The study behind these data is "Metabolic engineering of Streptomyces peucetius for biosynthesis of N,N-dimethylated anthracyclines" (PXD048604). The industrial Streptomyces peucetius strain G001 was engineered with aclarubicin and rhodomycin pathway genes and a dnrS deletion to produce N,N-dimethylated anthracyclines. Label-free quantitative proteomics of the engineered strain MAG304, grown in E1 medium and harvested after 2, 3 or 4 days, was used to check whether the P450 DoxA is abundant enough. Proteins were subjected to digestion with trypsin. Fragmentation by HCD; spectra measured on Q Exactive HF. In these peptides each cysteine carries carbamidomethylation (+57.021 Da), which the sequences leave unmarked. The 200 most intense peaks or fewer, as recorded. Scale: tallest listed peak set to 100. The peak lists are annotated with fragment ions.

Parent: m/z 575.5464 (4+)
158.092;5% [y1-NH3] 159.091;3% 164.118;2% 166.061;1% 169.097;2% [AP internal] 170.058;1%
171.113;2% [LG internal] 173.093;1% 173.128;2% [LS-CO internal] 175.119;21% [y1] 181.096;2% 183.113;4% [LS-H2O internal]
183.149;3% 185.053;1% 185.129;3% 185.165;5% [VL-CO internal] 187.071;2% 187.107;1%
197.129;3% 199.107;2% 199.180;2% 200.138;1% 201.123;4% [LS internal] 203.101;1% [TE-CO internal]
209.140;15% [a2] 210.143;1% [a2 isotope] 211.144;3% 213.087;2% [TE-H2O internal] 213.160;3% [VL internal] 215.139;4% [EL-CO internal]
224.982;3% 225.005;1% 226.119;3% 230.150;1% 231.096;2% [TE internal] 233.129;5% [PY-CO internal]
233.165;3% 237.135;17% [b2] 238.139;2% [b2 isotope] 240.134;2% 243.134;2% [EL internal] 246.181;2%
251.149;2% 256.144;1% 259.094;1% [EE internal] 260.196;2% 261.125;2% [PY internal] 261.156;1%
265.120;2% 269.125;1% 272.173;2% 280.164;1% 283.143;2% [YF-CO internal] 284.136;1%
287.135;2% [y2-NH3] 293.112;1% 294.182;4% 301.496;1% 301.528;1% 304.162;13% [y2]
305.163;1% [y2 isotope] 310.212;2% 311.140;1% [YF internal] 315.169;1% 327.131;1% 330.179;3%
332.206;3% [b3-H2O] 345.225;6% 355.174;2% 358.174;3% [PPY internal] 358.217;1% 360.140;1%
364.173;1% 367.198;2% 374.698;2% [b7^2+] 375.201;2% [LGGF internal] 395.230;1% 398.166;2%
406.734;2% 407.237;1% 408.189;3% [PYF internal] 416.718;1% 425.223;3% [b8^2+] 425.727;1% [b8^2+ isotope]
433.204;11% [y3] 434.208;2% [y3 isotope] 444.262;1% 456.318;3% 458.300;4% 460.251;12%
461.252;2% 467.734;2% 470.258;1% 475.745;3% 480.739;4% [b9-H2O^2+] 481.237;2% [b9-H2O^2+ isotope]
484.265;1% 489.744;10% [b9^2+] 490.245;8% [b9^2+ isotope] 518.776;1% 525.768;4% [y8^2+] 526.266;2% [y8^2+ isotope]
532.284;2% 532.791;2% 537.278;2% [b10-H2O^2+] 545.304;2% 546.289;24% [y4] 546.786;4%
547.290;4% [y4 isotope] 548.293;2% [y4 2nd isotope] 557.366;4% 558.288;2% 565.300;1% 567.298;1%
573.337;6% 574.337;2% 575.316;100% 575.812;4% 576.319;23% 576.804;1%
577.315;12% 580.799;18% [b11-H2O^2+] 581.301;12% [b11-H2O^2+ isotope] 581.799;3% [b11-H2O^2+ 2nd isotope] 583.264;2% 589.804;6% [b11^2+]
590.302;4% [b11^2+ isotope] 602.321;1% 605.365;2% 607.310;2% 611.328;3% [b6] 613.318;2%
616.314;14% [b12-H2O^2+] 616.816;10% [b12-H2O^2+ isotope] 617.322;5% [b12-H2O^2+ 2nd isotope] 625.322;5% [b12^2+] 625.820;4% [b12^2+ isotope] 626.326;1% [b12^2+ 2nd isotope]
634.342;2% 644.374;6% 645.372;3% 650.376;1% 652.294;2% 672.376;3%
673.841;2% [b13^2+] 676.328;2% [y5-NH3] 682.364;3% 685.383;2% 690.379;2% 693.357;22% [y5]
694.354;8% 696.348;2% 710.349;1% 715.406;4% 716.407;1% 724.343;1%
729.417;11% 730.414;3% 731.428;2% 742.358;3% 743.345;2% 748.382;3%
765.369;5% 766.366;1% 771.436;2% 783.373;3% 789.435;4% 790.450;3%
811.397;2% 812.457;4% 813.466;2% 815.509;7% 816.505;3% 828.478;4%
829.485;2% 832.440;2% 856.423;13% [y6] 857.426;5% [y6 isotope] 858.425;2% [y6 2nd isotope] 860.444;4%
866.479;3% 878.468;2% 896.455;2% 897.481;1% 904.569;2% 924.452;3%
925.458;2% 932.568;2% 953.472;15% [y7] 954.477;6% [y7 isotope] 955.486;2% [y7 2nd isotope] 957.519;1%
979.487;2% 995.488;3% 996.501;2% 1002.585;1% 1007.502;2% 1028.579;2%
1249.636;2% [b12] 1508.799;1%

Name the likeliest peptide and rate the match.
HVLGGFHTELSAPPYFIEER
Reliability: 99%

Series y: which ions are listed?
y1, y2, y3, y4, y5, y6, y7 and y8.

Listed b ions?
b2, b6, b7, b8, b9, b11, b12 and b13.